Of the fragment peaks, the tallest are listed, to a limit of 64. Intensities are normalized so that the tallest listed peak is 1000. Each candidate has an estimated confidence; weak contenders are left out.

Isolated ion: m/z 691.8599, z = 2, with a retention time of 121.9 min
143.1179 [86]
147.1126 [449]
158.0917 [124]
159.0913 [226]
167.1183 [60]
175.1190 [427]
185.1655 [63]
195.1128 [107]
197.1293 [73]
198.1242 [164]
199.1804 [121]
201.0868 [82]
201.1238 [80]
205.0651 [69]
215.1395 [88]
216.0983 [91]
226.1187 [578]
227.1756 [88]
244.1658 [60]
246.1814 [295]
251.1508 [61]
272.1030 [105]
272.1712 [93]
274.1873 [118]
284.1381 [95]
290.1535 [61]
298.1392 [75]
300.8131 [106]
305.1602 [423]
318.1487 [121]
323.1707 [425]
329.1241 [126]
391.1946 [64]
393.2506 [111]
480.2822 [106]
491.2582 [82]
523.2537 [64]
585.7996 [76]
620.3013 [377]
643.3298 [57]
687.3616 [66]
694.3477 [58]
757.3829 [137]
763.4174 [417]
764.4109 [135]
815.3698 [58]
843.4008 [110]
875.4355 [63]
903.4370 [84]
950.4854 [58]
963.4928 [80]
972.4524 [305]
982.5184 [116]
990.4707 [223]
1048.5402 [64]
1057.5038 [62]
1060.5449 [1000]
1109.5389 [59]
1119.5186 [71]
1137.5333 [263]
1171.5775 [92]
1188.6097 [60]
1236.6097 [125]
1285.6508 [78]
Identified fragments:
147.1126	y1
246.1814	y2
393.2506	y3
480.2822	y4
763.4174	y6
963.4928	y8
1060.5449	y9
1188.6097	y10
1285.6508	y11
643.3298	y11++
195.1128	b2
323.1707	b3
491.2582	b5
620.3013	b6
903.4370	b8
990.4707	b9
1137.5333	b10
1236.6097	b11
875.4355	y7-NH3
1171.5775	y10-NH3
585.7996	y10-H2O++
305.1602	b3-H2O
972.4524	b9-H2O
1119.5186	b10-H2O
167.1183	a2
1109.5389	a10
198.1242	internal-PQ-CO
201.0868	internal-AE
226.1187	internal-PQ
284.1381	internal-PW
298.1392	internal-PAE
523.2537	internal-PQPAE
159.0913	imm W
Candidate: PPQPAEPWSFVK
Conf.: 99%
Mods: none; Elemental formula: C67H95N15O17; Calculated monoisotopic mass: 1381.7030 Da; Explained intensity: 69%; Bonds covered: 10 of 11

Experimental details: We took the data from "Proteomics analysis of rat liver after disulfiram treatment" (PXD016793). The sample comes from Rattus norvegicus. Recorded for this sample: strain: Sprague-Dawley; material: liver; treatment: disulfiram; dose: 100 mg/kg body weight; medium: standard diet; time: 12 weeks. Digestion enzyme: trypsin. Which instrument and fragmentation? Q Exactive and HCD.